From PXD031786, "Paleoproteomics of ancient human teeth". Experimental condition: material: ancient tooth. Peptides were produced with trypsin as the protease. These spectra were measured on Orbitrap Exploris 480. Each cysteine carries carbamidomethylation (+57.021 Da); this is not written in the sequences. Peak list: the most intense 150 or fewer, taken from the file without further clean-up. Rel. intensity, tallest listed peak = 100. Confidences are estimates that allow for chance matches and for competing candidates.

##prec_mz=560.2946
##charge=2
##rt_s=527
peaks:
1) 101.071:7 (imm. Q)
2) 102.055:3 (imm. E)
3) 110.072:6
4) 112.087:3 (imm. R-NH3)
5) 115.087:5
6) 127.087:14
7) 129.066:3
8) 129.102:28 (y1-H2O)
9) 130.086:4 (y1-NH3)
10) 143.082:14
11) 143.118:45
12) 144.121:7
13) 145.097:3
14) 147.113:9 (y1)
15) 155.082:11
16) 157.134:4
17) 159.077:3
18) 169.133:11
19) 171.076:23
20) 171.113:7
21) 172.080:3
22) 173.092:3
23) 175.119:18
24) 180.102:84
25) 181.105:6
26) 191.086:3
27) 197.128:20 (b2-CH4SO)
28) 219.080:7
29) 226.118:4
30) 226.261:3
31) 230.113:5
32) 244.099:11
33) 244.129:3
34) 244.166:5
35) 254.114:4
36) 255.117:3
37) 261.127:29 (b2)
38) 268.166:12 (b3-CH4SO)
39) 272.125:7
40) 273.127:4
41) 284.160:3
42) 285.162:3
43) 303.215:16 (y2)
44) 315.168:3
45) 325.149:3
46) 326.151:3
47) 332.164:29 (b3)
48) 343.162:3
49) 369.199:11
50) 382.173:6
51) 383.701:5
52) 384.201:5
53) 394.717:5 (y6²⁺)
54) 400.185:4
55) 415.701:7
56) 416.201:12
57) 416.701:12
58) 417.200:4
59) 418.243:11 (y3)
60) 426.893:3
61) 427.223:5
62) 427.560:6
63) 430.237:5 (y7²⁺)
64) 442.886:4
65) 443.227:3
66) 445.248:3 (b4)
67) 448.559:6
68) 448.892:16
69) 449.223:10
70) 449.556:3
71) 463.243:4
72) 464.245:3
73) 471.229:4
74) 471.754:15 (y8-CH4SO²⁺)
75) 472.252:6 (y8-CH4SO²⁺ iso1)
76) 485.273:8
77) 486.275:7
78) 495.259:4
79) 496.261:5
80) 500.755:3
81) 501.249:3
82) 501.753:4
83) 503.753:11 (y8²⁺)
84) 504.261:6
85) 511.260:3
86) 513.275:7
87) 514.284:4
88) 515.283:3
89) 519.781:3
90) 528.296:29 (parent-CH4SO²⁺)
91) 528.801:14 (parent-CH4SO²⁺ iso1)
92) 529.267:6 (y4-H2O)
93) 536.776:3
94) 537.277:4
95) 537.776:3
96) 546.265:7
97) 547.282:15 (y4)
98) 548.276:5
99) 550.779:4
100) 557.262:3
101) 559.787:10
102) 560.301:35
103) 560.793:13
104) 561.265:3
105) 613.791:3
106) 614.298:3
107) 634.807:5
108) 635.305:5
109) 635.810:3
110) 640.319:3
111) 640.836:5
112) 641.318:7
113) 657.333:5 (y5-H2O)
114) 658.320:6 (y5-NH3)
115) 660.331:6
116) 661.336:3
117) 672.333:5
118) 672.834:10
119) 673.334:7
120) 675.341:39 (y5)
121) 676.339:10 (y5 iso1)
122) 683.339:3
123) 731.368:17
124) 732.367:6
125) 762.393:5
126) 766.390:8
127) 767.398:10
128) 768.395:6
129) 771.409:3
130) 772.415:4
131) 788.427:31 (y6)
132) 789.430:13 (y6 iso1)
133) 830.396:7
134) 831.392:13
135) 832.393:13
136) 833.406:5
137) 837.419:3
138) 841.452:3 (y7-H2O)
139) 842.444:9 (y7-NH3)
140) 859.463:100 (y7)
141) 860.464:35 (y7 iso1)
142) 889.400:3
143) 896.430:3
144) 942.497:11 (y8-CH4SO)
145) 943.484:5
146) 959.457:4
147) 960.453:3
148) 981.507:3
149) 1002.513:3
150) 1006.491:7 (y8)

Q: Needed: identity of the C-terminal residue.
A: It is lysine (K).

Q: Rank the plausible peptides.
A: LM[Oxidation]ALQEDRK
Probability correct: 99%